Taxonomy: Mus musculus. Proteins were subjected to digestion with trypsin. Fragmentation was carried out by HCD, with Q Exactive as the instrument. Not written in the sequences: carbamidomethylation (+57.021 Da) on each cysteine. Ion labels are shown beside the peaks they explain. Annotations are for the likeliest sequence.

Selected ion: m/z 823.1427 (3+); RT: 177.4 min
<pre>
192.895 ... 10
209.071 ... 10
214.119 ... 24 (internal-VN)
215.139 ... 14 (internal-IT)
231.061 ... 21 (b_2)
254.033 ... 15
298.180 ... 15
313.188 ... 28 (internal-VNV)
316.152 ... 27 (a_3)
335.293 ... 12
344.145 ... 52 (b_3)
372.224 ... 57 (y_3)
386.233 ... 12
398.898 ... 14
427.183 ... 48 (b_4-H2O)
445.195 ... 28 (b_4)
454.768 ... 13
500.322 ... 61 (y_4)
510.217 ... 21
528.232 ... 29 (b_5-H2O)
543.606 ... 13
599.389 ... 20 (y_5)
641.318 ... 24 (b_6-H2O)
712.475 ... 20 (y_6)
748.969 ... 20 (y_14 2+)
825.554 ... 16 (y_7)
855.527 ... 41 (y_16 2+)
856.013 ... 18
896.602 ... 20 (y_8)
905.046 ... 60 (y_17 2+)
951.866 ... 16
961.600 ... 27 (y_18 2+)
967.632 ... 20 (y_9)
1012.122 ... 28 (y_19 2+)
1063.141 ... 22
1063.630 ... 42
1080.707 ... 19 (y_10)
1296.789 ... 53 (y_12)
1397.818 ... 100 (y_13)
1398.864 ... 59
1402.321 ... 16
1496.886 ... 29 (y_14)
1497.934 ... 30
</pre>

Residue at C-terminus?
Lysine (K)

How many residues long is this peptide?
Residue count: 23.

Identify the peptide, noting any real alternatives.
- DDITTIVNVVTSEIAALLVKPQK | 99%